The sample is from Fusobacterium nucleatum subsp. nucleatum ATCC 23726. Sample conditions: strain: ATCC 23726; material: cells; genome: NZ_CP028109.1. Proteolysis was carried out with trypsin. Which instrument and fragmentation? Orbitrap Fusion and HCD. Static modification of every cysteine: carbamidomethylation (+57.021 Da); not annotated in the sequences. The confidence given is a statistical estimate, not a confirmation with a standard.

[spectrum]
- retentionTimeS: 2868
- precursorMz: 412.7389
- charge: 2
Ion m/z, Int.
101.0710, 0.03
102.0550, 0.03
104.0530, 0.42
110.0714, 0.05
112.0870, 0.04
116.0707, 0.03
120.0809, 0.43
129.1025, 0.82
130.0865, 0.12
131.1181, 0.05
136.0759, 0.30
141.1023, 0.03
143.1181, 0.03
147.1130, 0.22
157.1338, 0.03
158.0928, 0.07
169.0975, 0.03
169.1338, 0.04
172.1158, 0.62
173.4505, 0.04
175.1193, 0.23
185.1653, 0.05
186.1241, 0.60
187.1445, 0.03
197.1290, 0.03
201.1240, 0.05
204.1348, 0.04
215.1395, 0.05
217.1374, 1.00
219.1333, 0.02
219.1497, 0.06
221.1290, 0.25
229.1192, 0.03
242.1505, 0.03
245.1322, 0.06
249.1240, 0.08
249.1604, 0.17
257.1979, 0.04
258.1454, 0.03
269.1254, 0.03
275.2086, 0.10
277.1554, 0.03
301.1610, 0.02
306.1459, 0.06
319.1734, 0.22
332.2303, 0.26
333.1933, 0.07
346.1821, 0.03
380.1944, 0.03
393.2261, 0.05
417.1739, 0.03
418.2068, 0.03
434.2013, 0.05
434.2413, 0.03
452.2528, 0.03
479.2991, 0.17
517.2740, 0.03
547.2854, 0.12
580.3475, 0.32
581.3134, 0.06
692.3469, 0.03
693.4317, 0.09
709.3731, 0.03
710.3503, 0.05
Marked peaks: {"147.1130": "y1", "275.2086": "y2", "332.2303": "y3", "479.2991": "y4", "580.3475": "y5", "693.4317": "y6", "245.1322": "b2", "346.1821": "b3", "129.1025": "y1-18", "130.0865": "y1-17", "257.1979": "y2-18", "217.1374": "a2", "306.1459": "internal TFG", "333.1933": "internal FGK", "434.2413": "internal TFGK", "104.0530": "M immonium", "120.0809": "F immonium"}
Suggested sequence: MITFGKK
Chance of being right: 0.99
Lower-ranked matches: none found
Modifications: none | Elemental formula: C38H65N9O9S | Intensity explained: 51% | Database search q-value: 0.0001 | Source protein: Large ribosomal subunit protein bL17 (rplQ, Q8RE45) | Position in protein: 51-57 | Protein's organism: Fusobacterium nucleatum